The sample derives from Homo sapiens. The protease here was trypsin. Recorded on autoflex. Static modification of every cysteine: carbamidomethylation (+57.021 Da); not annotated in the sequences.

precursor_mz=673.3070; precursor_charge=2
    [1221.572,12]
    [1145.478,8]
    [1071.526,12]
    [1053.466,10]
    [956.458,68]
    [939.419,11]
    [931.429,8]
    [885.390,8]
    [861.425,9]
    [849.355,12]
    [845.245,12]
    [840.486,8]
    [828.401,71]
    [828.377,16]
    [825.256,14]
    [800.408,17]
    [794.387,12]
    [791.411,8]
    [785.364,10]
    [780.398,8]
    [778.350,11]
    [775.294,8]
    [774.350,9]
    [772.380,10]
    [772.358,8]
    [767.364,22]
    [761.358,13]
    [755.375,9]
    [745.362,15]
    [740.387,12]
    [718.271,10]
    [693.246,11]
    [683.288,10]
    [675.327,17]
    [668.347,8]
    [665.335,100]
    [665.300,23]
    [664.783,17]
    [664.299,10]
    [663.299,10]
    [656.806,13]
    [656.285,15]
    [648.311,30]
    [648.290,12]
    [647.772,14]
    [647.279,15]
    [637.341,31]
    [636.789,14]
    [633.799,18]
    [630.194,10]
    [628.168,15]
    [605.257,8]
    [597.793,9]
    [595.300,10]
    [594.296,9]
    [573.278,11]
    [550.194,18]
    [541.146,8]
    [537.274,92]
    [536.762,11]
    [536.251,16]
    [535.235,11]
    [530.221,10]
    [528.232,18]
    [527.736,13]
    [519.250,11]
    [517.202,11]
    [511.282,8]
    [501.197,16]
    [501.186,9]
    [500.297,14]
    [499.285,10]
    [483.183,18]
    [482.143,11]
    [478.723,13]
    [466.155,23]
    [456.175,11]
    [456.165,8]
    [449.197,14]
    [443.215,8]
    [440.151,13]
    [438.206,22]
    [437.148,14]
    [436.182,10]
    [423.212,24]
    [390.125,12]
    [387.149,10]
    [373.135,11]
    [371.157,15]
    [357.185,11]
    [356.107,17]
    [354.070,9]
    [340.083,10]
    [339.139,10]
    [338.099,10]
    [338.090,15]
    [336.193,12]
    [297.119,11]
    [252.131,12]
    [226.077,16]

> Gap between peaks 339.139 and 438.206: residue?
gap=99.067; residue=valine (V); residue mass=99.068

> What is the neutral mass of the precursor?
1344.599 Da, obtained as 2 × (m/z − 1.00728).

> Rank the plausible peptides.
NSHVVGAYQNQE (confidence 99%)

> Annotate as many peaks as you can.
b3 339.14 | b4 438.21 | b5 537.27 | b6 594.30 | b7 665.34 | b8 828.40 | b9 956.46 | b9^2+ 478.72 | y3-17 373.14 | y4-17 501.20 | b7-17 648.31 | b9-17 939.42 | b10-17 1053.47 | a7 637.34 | prec-18^2+ 664.30 | prec-17^2+ 664.78

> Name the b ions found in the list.
b3, b4, b5, b6, b7, b8 and b9.